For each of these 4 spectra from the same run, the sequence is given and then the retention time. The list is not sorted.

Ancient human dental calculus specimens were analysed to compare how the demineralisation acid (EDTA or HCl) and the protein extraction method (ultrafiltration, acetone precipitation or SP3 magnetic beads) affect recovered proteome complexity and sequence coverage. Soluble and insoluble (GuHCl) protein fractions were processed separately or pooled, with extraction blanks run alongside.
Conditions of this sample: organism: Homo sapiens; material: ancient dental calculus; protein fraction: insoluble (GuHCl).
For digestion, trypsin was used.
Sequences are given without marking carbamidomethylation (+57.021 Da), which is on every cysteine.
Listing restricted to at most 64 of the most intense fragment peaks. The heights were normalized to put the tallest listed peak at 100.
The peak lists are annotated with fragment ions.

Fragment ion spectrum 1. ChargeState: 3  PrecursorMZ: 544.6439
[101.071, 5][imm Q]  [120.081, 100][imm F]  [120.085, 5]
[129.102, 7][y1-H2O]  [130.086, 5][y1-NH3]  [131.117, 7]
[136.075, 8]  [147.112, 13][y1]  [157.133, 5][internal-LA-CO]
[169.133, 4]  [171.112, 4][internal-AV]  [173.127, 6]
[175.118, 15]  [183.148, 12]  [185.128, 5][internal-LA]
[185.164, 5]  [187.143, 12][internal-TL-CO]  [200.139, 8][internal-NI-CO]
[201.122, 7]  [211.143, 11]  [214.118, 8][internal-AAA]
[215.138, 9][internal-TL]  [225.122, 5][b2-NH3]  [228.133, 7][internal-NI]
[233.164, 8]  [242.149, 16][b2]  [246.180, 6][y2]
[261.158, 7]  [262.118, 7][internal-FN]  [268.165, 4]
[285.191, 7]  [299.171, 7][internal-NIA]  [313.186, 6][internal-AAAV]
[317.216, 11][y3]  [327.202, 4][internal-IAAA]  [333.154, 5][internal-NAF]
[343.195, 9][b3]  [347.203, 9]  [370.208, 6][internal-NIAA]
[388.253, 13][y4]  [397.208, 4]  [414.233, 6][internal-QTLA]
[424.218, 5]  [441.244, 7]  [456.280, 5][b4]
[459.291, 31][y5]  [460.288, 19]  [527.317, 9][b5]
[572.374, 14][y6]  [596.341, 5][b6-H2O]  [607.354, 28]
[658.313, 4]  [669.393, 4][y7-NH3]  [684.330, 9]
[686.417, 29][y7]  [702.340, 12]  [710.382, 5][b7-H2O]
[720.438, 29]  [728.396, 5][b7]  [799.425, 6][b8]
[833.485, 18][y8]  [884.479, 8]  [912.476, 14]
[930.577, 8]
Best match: IQTLASNAFNIAAAVK 99%
Eluted at 44.4 min

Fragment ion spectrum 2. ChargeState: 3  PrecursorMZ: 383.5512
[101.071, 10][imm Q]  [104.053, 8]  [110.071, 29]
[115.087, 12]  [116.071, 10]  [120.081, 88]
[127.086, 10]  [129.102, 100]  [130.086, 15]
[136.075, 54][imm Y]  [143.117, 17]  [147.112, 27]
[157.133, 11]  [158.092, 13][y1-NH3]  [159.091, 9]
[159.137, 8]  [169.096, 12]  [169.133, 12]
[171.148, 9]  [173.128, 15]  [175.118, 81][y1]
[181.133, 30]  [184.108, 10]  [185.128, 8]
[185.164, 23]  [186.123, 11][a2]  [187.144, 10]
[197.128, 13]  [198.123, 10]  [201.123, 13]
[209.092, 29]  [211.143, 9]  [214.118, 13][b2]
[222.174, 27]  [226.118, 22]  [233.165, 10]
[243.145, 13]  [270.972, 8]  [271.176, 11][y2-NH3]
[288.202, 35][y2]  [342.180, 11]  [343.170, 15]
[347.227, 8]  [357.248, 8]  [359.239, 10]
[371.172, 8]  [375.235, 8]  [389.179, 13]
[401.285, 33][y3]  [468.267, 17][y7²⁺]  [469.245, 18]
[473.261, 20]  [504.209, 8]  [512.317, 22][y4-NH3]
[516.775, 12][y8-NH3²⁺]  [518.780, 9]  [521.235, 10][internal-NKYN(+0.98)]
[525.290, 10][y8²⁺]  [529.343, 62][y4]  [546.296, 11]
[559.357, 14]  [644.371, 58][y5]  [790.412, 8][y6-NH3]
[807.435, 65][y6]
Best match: VNKYN(+0.98)QLLR 95%
Eluted at 15.7 min

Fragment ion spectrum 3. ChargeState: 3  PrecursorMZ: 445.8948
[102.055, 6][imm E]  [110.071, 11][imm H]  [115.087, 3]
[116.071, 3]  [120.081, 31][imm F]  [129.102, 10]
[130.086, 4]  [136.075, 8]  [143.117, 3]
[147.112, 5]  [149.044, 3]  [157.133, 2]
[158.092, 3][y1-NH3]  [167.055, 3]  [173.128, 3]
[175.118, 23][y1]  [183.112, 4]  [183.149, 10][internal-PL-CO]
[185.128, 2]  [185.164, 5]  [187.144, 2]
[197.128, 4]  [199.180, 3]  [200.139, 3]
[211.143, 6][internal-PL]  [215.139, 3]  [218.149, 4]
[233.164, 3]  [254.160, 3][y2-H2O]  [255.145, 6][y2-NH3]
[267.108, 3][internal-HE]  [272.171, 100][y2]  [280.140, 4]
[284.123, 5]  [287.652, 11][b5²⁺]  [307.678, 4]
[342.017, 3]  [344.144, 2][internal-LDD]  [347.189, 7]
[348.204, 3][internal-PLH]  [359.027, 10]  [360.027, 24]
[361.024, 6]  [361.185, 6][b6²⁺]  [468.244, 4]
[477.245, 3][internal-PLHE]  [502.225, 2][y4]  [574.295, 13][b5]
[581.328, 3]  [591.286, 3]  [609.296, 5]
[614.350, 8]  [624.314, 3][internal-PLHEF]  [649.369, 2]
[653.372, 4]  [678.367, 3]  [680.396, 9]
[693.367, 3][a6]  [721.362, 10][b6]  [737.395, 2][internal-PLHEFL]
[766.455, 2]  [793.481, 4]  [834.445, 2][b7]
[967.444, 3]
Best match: PPLHEFLDDPR 98%
Eluted at 25.8 min

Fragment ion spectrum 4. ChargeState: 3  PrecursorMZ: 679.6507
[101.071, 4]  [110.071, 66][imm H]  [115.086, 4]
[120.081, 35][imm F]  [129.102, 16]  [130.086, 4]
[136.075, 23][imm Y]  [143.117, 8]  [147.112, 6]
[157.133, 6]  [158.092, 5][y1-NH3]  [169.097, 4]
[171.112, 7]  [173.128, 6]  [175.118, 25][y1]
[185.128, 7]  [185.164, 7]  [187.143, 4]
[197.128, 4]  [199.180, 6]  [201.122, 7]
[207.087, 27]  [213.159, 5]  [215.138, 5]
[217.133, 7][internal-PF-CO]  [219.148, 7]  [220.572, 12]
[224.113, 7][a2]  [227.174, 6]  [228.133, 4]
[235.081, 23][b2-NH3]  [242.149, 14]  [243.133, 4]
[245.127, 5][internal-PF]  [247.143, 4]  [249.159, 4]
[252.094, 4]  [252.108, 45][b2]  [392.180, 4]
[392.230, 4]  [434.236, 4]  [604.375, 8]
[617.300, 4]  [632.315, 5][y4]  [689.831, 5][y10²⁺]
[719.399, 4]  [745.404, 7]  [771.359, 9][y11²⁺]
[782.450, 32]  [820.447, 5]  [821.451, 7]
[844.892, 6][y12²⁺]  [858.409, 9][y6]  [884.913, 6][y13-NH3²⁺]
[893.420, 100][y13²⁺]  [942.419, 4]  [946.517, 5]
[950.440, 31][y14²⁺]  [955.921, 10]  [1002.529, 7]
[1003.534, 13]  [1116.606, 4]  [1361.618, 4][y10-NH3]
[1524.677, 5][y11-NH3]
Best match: HNPFYSNYRPQ(+0.98)FYFR 95%
Eluted at 37.0 min